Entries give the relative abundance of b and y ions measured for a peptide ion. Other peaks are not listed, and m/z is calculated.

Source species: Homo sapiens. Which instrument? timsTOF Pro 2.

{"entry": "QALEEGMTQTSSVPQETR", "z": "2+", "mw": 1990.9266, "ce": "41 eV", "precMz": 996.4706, "masses": [200.103, 313.187, 630.321, 1362.621, 1364.647], "heights": [289, 762, 999, 289, 263], "label": ["b(2)", "b(3)", "y(5)", "b(13)", "y(12)"]}

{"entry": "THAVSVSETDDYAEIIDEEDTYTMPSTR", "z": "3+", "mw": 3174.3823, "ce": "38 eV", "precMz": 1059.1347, "masses": [276.167, 310.151, 363.199, 460.251, 496.251, 571.752, 591.292, 595.320, 653.283, 665.285, 682.352, 688.802, 692.340, 722.798, 753.323, 809.865, 835.883, 855.403, 866.407, 912.442, 923.921, 956.451, 988.442, 1017.454, 1052.963, 1071.478, 1110.477, 1142.496, 1161.001, 1242.532, 1293.056, 1358.576, 1444.590, 1557.674], "heights": [191, 138, 85, 999, 69, 217, 168, 79, 33, 69, 82, 79, 273, 89, 191, 296, 138, 76, 148, 76, 135, 76, 92, 115, 174, 148, 82, 66, 122, 95, 164, 108, 79, 82], "label": ["y(2)", "b(3)", "y(3)", "y(4)", "b(5)", "b(11)++", "y(5)", "b(6)", "b(12)++", "y(11)++", "b(7)", "b(13)++", "y(6)", "y(12)++", "b(14)++", "b(15)++", "y(14)++", "y(7)", "b(16)++", "b(9)", "b(17)++", "y(8)", "b(18)++", "y(17)++", "b(19)++", "y(9)", "b(20)++", "b(11)", "b(21)++", "b(22)++", "b(23)++", "b(24)++", "y(12)", "y(13)"]}

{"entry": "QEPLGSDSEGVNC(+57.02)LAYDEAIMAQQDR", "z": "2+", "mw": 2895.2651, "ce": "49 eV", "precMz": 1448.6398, "masses": [290.146, 418.204, 468.245, 525.267, 546.263, 617.300, 727.326, 748.341, 861.425, 932.462, 1000.422, 1176.531, 1339.595], "heights": [671, 328, 865, 567, 537, 999, 298, 432, 805, 507, 432, 149, 313], "label": ["y(2)", "y(3)", "b(4)", "b(5)", "y(4)", "y(5)", "b(7)", "y(6)", "y(7)", "y(8)", "b(10)", "y(10)", "y(11)"]}

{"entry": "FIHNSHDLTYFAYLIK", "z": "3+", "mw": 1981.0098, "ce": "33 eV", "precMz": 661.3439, "masses": [260.197, 261.160, 373.281, 398.219, 426.193, 459.260, 482.735, 533.259, 536.344, 599.294, 607.381, 614.791, 688.325, 692.369, 723.844, 735.885, 736.353, 754.450, 805.375, 851.379, 861.436, 861.917, 917.513, 1018.561, 1065.511], "heights": [223, 117, 414, 489, 999, 521, 542, 712, 765, 680, 287, 414, 595, 446, 521, 340, 276, 404, 414, 117, 680, 606, 468, 393, 138], "label": ["y(2)", "b(2)", "y(3)", "b(3)", "b(7)++", "y(7)++", "b(8)++", "b(9)++", "y(4)", "b(5)", "y(5)", "b(10)++", "b(11)++", "y(11)++", "b(12)++", "y(12)++", "b(6)", "y(6)", "b(13)++", "b(7)", "y(14)++", "b(14)++", "y(7)", "y(8)", "b(9)"]}

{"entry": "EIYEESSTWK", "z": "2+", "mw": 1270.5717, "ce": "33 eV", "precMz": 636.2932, "masses": [243.134, 333.192, 406.197, 434.240, 521.272, 535.240, 608.304, 737.346, 838.346, 866.389, 1029.452], "heights": [241, 449, 241, 193, 294, 140, 739, 999, 232, 468, 555], "label": ["b(2)", "y(2)", "b(3)", "y(3)", "y(4)", "b(4)", "y(5)", "y(6)", "b(7)", "y(7)", "y(8)"]}

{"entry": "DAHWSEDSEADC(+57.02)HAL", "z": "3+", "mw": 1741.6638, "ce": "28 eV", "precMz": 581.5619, "masses": [324.130, 340.198, 363.646, 421.159, 451.687, 464.675, 500.229, 510.210, 529.197, 597.242, 615.255, 686.293, 710.278, 726.284, 815.335, 841.311, 902.367, 928.343, 1057.386], "heights": [380, 371, 784, 471, 578, 421, 660, 694, 570, 636, 842, 999, 206, 289, 239, 355, 396, 371, 223], "label": ["b(3)", "y(3)", "b(6)++", "b(7)++", "y(8)++", "b(8)++", "y(4)", "b(4)", "b(9)++", "b(5)", "y(5)", "y(6)", "y(12)++", "b(6)", "y(7)", "b(7)", "y(8)", "b(8)", "b(9)"]}

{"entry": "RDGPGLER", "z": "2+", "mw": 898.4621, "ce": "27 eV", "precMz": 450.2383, "masses": [272.135, 304.162, 329.157, 474.267, 483.231, 571.320, 596.315, 628.341, 725.358, 743.368], "heights": [999, 973, 421, 697, 486, 447, 973, 670, 131, 460], "label": ["b(2)", "y(2)", "b(3)", "y(4)", "b(5)", "y(5)", "b(6)", "y(6)", "b(7)", "y(7)"]}

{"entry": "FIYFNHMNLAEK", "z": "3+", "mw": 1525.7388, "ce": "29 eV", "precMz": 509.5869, "masses": [261.160, 276.155, 347.193, 421.713, 460.277, 478.735, 534.242, 552.269, 574.320, 633.800, 690.342, 690.824, 705.360, 822.393, 842.419, 956.462, 1103.530], "heights": [999, 250, 612, 537, 537, 674, 549, 699, 425, 649, 575, 961, 824, 125, 150, 300, 599], "label": ["b(2)", "y(2)", "y(3)", "y(7)++", "y(4)", "y(8)++", "b(8)++", "y(9)++", "y(5)", "y(10)++", "y(11)++", "b(11)++", "y(6)", "b(6)", "y(7)", "y(8)", "y(9)"]}

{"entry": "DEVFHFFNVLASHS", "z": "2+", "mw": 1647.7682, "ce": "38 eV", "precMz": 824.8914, "masses": [243.109, 245.077, 330.141, 344.145, 401.178, 514.262, 613.330, 628.273, 727.373, 775.341, 874.442, 922.409, 1036.452, 1135.521, 1158.569, 1248.605], "heights": [348, 796, 449, 709, 637, 652, 434, 565, 999, 203, 304, 159, 739, 290, 319, 290], "label": ["y(2)", "b(2)", "y(3)", "b(3)", "y(4)", "y(5)", "y(6)", "b(5)", "y(7)", "b(6)", "y(8)", "b(7)", "b(8)", "b(9)", "y(10)", "b(10)"]}

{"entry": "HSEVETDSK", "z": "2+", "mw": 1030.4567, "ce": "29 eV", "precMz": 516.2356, "masses": [225.098, 234.145, 349.172, 354.141, 450.219, 453.209, 579.262, 582.252, 678.330, 683.299, 798.326, 807.373, 885.358, 894.405], "heights": [268, 580, 251, 564, 262, 670, 536, 564, 324, 368, 999, 597, 246, 714], "label": ["b(2)", "y(2)", "y(3)", "b(3)", "y(4)", "b(4)", "y(5)", "b(5)", "y(6)", "b(6)", "b(7)", "y(7)", "b(8)", "y(8)"]}

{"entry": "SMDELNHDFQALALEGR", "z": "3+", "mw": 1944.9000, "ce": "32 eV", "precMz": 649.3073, "masses": [219.080, 232.140, 334.107, 361.183, 429.246, 463.149, 471.685, 474.267, 545.219, 545.304, 576.233, 609.248, 628.823, 644.767, 658.388, 685.844, 729.425, 742.386, 806.908, 827.335, 857.484, 864.421, 929.941, 942.362, 1004.552, 1089.431, 1217.489, 1288.526, 1370.681, 1401.610], "heights": [133, 124, 215, 195, 238, 88, 65, 589, 172, 999, 215, 225, 280, 215, 674, 234, 495, 75, 117, 91, 166, 264, 107, 39, 78, 143, 33, 72, 98, 36], "label": ["b(2)", "y(2)", "b(3)", "y(3)", "y(8)++", "b(4)", "b(8)++", "y(4)", "b(9)++", "y(5)", "b(5)", "b(10)++", "y(11)++", "b(11)++", "y(6)", "y(12)++", "y(7)", "y(13)++", "y(14)++", "b(7)", "y(8)", "y(15)++", "y(16)++", "b(8)", "y(9)", "b(9)", "b(10)", "b(11)", "y(12)", "b(12)"]}